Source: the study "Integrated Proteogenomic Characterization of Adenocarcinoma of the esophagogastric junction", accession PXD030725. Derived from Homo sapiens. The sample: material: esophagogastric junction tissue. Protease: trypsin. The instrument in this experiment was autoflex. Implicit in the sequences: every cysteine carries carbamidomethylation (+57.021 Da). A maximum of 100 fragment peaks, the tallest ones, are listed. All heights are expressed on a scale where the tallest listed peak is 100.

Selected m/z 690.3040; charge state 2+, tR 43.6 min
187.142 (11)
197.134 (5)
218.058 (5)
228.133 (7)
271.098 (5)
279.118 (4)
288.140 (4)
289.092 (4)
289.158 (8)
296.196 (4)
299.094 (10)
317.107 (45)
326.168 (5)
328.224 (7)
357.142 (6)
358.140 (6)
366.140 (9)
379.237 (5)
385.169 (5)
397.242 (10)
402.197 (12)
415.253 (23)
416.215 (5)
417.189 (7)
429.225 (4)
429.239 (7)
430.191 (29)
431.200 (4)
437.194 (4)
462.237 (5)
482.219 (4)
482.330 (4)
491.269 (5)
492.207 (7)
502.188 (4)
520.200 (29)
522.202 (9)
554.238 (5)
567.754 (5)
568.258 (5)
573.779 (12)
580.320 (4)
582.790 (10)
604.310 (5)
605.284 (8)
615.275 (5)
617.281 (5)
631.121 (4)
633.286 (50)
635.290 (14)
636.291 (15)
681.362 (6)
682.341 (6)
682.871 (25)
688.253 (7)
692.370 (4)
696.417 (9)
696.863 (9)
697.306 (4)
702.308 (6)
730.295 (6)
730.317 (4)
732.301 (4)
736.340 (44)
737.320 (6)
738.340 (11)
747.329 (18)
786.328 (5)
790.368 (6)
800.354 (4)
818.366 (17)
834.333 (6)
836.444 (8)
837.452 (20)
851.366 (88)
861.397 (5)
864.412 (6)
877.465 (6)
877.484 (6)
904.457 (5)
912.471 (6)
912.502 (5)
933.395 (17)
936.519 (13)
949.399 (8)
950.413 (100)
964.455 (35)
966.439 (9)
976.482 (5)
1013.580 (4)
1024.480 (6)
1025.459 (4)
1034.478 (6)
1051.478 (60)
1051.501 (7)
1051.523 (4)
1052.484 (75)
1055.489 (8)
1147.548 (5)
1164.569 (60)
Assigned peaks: y9 = 950.413; b3 = 317.107; b4 = 430.191; b8 = 786.328; b9 = 949.399; y9-NH3 = 933.395; b3-H2O = 299.094; a4 = 402.197
Proposed sequence: DSNIPGSDYINAN (confidence 55%)